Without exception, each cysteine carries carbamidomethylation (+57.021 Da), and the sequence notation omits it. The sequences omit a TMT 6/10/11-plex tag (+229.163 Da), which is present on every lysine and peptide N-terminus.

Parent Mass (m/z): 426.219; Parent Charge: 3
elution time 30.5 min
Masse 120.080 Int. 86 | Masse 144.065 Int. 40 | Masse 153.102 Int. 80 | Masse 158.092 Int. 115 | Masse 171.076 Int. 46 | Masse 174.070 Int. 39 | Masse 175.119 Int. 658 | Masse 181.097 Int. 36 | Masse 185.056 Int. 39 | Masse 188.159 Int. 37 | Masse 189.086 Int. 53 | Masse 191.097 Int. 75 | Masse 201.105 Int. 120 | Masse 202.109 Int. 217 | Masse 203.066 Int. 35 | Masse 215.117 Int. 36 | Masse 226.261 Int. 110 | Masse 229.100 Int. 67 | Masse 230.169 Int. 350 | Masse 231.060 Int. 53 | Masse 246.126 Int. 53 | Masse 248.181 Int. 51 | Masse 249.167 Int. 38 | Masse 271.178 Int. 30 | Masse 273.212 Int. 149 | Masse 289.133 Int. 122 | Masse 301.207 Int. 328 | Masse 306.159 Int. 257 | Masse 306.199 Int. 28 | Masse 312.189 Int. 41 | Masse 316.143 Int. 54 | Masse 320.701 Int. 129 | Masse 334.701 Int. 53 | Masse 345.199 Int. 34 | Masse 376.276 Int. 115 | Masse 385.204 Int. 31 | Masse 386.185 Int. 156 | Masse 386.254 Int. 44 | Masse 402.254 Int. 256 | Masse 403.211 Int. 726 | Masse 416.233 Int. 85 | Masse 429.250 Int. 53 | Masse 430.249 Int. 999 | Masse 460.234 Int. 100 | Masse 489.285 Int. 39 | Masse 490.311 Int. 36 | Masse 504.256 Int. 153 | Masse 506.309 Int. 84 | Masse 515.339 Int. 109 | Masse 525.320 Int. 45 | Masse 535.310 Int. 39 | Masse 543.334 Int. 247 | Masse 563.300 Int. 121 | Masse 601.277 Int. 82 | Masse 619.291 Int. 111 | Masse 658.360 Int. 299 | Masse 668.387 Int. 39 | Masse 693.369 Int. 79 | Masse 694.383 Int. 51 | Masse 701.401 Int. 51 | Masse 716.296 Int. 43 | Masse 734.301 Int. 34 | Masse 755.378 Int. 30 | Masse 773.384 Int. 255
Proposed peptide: AELDDTPMR (prob. 99%)
PTMs: only the fixed ones | Matched intensity: 74% | Backbone bonds with an ion: 8 of 8 | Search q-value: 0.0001 | Species: Homo sapiens | Measured neutral mass: 1275.635 Da | Residues whose order the peaks leave open: none
What each peak is: {"430.249": "b2", "403.211": "y3", "175.119": "y1", "230.169": "whole tag", "301.207": "b1", "658.360": "b4", "306.159": "y2", "402.254": "a2", "773.384": "b5", "543.334": "b3", "202.109": "y3^2+", "386.185": "y3-NH3", "504.256": "y4", "273.212": "a1", "289.133": "y2-NH3", "201.105": "internal-PM-CO", "158.092": "y1-NH3", "619.291": "y5", "515.339": "a3", "601.277": "y5-H2O", "229.100": "internal-PM", "231.060": "internal-DD", "525.320": "b3-H2O", "716.296": "y6-H2O", "203.066": "internal-DD-CO", "385.204": "y3-H2O", "755.378": "b5-H2O"}

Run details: The sample was sourced from Homo sapiens. The sample: strain: SaOS-2; material: osteosarcoma cells; tmt mix: MST4 overexpression and empty vector control, three replicates each. Enzyme: trypsin. Instrument used: Orbitrap Fusion. Fragmentation used: HCD.